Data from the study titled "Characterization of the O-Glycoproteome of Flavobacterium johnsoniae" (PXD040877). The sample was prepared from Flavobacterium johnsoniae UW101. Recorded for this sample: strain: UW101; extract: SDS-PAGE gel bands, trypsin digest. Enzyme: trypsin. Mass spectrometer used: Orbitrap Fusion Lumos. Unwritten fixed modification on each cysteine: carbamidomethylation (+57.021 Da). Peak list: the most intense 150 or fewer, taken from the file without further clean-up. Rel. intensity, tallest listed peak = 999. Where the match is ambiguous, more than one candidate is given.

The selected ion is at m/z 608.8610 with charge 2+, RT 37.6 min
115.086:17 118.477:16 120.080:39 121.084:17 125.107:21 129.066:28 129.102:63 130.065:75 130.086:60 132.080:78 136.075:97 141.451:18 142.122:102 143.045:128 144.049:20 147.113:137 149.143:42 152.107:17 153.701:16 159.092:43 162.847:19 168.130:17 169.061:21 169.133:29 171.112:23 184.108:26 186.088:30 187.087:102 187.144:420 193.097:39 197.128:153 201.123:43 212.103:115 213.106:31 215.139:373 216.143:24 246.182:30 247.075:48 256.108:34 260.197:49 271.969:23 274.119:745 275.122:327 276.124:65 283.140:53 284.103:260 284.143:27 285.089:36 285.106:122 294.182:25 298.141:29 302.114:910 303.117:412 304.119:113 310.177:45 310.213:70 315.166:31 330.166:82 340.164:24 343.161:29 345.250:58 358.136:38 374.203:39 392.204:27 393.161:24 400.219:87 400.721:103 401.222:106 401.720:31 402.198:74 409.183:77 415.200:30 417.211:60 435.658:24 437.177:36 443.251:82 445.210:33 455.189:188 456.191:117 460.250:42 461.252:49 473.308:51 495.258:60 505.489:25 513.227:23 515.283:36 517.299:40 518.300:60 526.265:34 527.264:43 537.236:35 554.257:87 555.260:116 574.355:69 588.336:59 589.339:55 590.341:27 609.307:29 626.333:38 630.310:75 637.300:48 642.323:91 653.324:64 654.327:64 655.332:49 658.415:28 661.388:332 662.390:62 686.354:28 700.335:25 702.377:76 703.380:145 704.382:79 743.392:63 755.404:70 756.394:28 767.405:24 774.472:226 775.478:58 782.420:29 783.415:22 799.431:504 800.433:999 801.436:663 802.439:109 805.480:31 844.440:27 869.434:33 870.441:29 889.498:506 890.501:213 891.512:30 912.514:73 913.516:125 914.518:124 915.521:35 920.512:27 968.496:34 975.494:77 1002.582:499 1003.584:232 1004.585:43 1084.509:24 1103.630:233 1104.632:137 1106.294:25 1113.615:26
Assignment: ITLDISTNVIK (99%)
Modified residues: none; Calculated mass: 1215.7075 Da; Error: -0.0 ppm; Explained intensity: 29%; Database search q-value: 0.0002; Protein: Hypothetical lipoprotein (Fjoh_4432, A5FBI3); Protein positions: 368-378; Order taken from the database: N8-V9
Annotation: 129.102 is y1-H2O; 130.086 is y1-NH3; 147.113 is y1; 187.144 is a2; 197.128 is b2-H2O; 215.139 is b2; 216.143 is b2 isotope; 260.197 is y2; 310.213 is b3-H2O; 315.166 is int TNV; 330.166 is int TLD; 402.198 is int STNV; 443.251 is b4; 473.308 is y4; 574.355 is y5; 661.388 is y6; 662.390 is y6 isotope; 774.472 is y7; 775.478 is y7 isotope; 889.498 is y8; 890.501 is y8 isotope; 891.512 is y8 2nd isotope; 1002.582 is y9; 1003.584 is y9 isotope; 1004.585 is y9 2nd isotope; 1103.630 is y10; 1104.632 is y10 isotope
Likely co-fragmented peptide: DWLPNAGDVVK/2 at m/z 607.31, with 246.182 is y2; 302.114 is b2; 345.250 is y3; 415.200 is b3; 517.299 is y5; 588.336 is y6; 702.377 is y7; 799.431 is y8; 912.514 is y9